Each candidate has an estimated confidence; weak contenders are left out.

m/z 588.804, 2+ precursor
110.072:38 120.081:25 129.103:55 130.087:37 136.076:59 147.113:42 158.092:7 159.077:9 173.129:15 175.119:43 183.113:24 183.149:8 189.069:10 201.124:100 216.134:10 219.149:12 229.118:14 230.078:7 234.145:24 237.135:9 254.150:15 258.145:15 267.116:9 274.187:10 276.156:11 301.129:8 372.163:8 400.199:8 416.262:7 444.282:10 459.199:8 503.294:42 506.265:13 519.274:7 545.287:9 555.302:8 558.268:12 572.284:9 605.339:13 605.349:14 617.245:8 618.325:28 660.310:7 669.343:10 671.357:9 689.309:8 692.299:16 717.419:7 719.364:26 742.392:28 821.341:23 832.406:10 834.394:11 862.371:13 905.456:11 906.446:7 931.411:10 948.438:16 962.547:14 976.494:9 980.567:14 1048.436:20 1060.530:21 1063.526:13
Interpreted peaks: 147.11 [y1 +K], 276.16 [y2 +E], 506.27 [y4 +MV], 605.34 [y5 +V], 742.39 [y6 +H], 905.46 [y7 +Y], 976.49 [y8 +A], 1063.53 [y9 +S], 201.12 [b2 +LS], 572.28 [b5 +AYH], 671.36 [b6 +V], 129.10 [y1-18], 130.09 [y1-17], 258.15 [y2-18], 183.11 [b2-18], 254.15 [b3-18], 173.13 [a2], 159.08 [int. SA], 229.12 [int. VE], 237.14 [int. HV], 301.13 [int. YH], 400.20 [int. YHV], 459.20 [int. SAYH], 110.07 [immonium H], 136.08 [immonium Y]
Possible peptides: {"LSAYHVMVEK": 0.90}
Mods: none
Calculated monoisotopic mass: 1175.6009 Da
Bonds covered: 8 of 9
Order not shown by the fragments: M7-V8

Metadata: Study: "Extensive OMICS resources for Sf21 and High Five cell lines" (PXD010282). The study's record names Spodoptera frugiperda and Trichoplusia ni. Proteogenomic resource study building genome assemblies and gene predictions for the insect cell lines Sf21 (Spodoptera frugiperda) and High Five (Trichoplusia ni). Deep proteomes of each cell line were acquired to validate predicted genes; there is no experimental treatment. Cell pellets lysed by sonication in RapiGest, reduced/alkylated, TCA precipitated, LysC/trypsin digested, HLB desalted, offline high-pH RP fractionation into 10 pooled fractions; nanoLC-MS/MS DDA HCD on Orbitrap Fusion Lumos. Sample details: strain: Sf21; material: cells; extract: tryptic peptides, high pH reversed-phase prefractionated; method: MaxQuant Andromeda peak list, HCD FTMS. Enzymatic digestion was performed using trypsin. Processing: isotope clusters collapsed and converted to charge 1; other peaks left as measured.